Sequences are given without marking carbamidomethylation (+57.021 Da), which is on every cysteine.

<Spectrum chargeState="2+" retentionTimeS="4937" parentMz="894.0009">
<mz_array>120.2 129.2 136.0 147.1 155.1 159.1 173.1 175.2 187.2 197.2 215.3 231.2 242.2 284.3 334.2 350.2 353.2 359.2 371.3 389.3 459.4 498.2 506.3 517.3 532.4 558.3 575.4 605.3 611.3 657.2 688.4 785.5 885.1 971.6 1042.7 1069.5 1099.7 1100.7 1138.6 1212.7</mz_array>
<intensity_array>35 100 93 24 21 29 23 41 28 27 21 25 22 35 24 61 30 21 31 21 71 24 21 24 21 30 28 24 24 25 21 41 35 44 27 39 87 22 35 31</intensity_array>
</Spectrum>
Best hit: KIFADLGAWQVAQLAR, probability 99%
Mods: none
Error: -1.0 ppm
Cleavages seen: 9 of 15
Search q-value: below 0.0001
Precursor neutral mass: 1785.987 Da
Order taken from the database: K1-I2, A4-D5, Q10-Q13, L14-A15
Peak labels: [(1099.7, "y10"), (971.6, "y8"), (785.5, "y7"), (175.2, "y1"), (885.1, "precursor-H2O 2+"), (120.2, "Imm-F"), (371.3, "b3-H2O"), (1212.7, "y11"), (558.3, "y5 or b5-NH3"), (159.1, "Imm-W"), (575.4, "b5"), (1042.7, "y9"), (242.2, "b2"), (1100.7, "y10 iso1"), (359.2, "y3"), (389.3, "b3"), (688.4, "b6")]

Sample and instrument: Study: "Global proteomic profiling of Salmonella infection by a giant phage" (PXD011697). Cells pelleted, boiled in SDS buffer, separated on 12% SDS-PAGE, each lane cut into six slices, reduced (TCEP), alkylated (iodoacetamide), trypsin digested in gel; HPLC-ESI-MS/MS on Orbitrap Fusion Lumos. Conditions of this sample: organism: Salmonella enterica serovar Typhimurium; material: cells; medium: M9CA medium with glucose. Digestion of the proteins employed trypsin. Acquired on Orbitrap Fusion Lumos. Fragment tolerance: 0.5 m/z.